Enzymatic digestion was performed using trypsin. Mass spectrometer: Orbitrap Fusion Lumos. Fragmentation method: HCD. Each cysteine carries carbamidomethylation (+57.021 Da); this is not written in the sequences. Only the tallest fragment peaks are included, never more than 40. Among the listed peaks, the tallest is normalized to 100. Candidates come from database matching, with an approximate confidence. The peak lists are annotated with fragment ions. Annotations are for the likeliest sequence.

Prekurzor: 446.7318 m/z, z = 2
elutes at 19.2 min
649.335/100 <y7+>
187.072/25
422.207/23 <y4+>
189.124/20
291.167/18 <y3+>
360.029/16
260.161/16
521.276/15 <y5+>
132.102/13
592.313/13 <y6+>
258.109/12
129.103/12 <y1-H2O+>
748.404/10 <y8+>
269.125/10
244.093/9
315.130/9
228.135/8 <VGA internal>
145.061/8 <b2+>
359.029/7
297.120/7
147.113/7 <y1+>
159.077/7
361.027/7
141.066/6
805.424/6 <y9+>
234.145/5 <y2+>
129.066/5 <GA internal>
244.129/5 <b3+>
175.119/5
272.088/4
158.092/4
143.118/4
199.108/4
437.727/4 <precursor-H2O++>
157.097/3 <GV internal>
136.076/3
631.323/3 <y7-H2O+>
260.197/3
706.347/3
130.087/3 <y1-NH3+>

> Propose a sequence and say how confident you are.
SGVGAVMGSK (99%)

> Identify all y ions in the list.
y1, y2, y3, y4, y5, y6, y7, y8 and y9.